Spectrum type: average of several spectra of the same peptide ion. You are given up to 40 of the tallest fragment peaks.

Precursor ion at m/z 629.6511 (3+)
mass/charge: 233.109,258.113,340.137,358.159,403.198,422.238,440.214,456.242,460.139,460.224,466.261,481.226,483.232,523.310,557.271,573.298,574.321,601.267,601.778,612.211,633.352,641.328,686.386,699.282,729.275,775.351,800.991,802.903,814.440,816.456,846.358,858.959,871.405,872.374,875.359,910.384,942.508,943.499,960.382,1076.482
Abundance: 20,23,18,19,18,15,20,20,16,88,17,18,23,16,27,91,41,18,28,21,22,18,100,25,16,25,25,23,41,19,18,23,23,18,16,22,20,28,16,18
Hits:
1. QIN[+0.9840]VTC[+57.0215]EVQQLLGNNR	moderate
2. Q[+0.9840]INVTC[+57.0215]EVQQLLGNNR	very low
Source protein: ATP synthase subunit beta, chloroplastic (atpB, P00827); Organism: Zea mays
Fragment assignments (best match): 686.39 y6, 573.30 y5, 460.22 y4, 814.44 y7, 557.27 b5, 871.41 y15-17^2, 456.24 b4, 942.51 y8, 403.20 y3, 340.14 b3-17, 846.36 b7

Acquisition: Species sampled: Zea mays. Fragmentation was carried out by CID.